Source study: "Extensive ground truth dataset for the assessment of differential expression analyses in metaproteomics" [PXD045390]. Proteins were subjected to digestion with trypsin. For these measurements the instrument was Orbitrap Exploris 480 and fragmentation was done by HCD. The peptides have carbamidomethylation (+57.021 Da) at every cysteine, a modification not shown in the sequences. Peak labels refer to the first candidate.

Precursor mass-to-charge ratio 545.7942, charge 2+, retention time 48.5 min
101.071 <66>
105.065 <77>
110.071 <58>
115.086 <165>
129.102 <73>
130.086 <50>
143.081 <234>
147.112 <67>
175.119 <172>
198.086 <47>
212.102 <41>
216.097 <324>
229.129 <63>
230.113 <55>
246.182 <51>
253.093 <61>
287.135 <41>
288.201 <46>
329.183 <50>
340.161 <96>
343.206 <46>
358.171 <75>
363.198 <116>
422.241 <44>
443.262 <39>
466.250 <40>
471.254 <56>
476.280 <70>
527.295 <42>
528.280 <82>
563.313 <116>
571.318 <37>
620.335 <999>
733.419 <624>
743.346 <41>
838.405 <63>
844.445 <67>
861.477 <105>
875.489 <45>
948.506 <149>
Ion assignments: 175.119 (y1), 363.198 (y3), 476.280 (y4), 563.313 (y5), 620.335 (y6), 733.419 (y7), 861.477 (y8), 948.506 (y9), 143.081 (b2), 230.113 (b3), 358.171 (b4), 471.254 (b5), 528.280 (b6), 844.445 (y8-NH3), 422.241 (y8-H2O 2+), 212.102 (b3-H2O), 340.161 (b4-H2O), 115.086 (a2), 443.262 (a5), 198.086 (int SQ-H2O), 216.097 (int SQ), 287.135 (int ASQ), 329.183 (int SQL), 101.071 (imm Q)
Proposed peptide: AASQLGSISTR - 99%
Error: -3.7 ppm | Bond coverage: 8 of 10 | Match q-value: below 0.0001 | Stretches of unproven order: S9-T10